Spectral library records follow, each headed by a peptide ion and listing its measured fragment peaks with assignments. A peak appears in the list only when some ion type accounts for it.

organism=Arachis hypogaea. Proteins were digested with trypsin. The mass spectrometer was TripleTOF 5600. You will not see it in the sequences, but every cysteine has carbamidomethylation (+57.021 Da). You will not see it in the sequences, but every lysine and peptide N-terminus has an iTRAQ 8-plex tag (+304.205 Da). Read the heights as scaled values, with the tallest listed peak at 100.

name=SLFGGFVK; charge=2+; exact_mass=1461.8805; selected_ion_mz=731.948
305.210 [30](intact tag) 392.239 [61](b1) 451.317 [100](y1)
505.324 [35](b2) 652.388 [40](b3) 766.454 [51](b5)
811.491 [39](y5) 913.516 [22](b6) 958.547 [28](y6)
1012.582 [54](b7)
Assignment confidence: very high, 99%

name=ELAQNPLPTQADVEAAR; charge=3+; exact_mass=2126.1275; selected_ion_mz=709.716
175.118 [21](y1) 317.194 [19](y3) 327.164 [10](internal PTQ)
434.250 [56](b1) 446.240 [12](y4) 513.233 [11](internal PTQAD)
519.341 [12](a2) 545.302 [35](y5) 547.336 [77](b2)
618.379 [71](b3) 660.325 [11](y6) 731.355 [12](y7)
746.437 [48](b4) 860.479 [100](b5) 957.533 [10](b6)
1039.519 [12](y10-H2O) 1057.542 [83](y10) 1267.658 [10](y12)
Assignment confidence: very high, 99%

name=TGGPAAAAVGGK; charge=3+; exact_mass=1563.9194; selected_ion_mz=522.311
305.212 [24](intact tag) 451.318 [44](y1) 463.282 [17](b2)
508.336 [22](y2) 520.304 [100](b3) 565.360 [64](y3)
617.351 [18](b4) 664.422 [18](y4) 688.391 [15](b5)
735.458 [17](y5) 759.427 [30](b6) 830.464 [35](b7)
Assignment confidence: very high, 99%

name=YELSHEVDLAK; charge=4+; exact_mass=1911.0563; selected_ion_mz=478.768
110.070 [100](imm(H)) 136.075 [44](imm(Y)) 451.328 [83](y1)
468.283 [24](b1) 597.322 [50](b2) 710.404 [28](b3)
779.437 [38](b4-H2O) 797.419 [56](b4) 934.510 [34](b5)
1063.536 [35](b6) 1277.641 [70](b8)
Assignment confidence: very high, 99%